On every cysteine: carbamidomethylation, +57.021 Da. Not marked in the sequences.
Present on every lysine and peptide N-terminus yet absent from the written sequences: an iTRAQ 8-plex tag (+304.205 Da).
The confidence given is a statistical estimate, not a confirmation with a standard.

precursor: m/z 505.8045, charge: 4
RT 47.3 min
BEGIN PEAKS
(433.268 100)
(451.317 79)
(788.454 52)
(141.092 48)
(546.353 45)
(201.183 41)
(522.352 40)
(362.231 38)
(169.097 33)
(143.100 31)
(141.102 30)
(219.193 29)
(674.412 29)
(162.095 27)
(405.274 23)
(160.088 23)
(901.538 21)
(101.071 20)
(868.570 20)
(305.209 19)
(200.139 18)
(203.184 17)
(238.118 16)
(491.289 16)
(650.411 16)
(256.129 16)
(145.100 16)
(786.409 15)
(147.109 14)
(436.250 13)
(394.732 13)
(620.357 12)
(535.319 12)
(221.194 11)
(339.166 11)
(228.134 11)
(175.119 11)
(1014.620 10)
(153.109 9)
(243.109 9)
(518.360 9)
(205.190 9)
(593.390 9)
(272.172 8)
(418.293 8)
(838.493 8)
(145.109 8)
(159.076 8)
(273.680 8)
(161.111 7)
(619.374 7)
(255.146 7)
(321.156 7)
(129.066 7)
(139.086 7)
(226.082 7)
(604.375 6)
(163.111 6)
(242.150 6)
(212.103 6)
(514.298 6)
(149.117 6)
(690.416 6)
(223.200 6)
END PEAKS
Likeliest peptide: GALQNIIPASTGAAK, 99%
Mods: only the fixed ones
Formula: C75[13C]14H154N24[15N]2O26
Calculated monoisotopic mass: 2019.1938 Da
Precursor mass error: -2.4 ppm
Intensity explained: 56%
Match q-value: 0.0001
Source protein: Glyceraldehyde-3-phosphate dehydrogenase (GAPDH, P04406)
Position in protein: 201-215
Protein's organism: Homo sapiens
Stretches of unproven order: P8-A9, S10-T11
Explained peaks: imm Q (101.071), internal GA (129.066), internal PA-CO (141.102), internal AS (159.076), internal PA (169.097), internal NI-CO (200.139), internal NI (228.134), internal PAS-H2O (238.118), internal LQ (242.150), internal QN (243.109), internal PAS (256.129), cleaved tag (305.209), b1 (362.231), a2 (405.274), b2 (433.268), y1 (451.317), a3 (518.360), y2 (522.352), b3 (546.353), y3 (593.390), y4 (650.411), b4 (674.412), b5 (788.454), y6 (838.493), b6 (901.538), b7 (1014.620)

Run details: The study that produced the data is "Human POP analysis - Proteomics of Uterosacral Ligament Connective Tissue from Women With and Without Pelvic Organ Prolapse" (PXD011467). The biological material was derived from Homo sapiens. Recorded for this sample: material: uterosacral ligament connective tissue. Digestion was done with trypsin. The measurements were made on Q Exactive.